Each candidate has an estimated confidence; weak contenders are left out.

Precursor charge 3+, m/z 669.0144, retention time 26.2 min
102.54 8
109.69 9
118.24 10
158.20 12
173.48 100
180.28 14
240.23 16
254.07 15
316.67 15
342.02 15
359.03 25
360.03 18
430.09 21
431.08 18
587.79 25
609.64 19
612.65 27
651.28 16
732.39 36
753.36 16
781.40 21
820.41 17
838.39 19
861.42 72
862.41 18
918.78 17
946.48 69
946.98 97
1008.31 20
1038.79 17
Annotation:
- y7, 732.39
- y14++, 781.40
- y15++, 861.42
- y17++, 946.48
- b10++, 587.79
- y17++ isotope, 946.98
Possible identities:
#1 IGIC(cam)DRPPQHVANSEIAK: 90%
Formula: C85H141N27O27S | Mass error: +0.1 ppm | Matched intensity: 40% | Backbone bonds with an ion: 5 of 17 | Protein match: Tubulin alpha chain (atb2, B6K2P3) | Protein positions: 353-370 | Protein's organism: Schizosaccharomyces japonicus | Precursor neutral mass: 2004.021 Da

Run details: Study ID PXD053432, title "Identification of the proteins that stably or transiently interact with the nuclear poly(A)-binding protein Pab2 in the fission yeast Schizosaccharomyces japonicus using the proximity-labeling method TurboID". Sample from Schizosaccharomyces japonicus. Sample details: material: vegetative cells; genotype: parental strain (untagged); treatment: no bait (parental control); extract: streptavidin enrichment of biotinylated proteins. Proteolytic enzyme: trypsin. Precursors were fragmented using HCD; instrument: Orbitrap Fusion.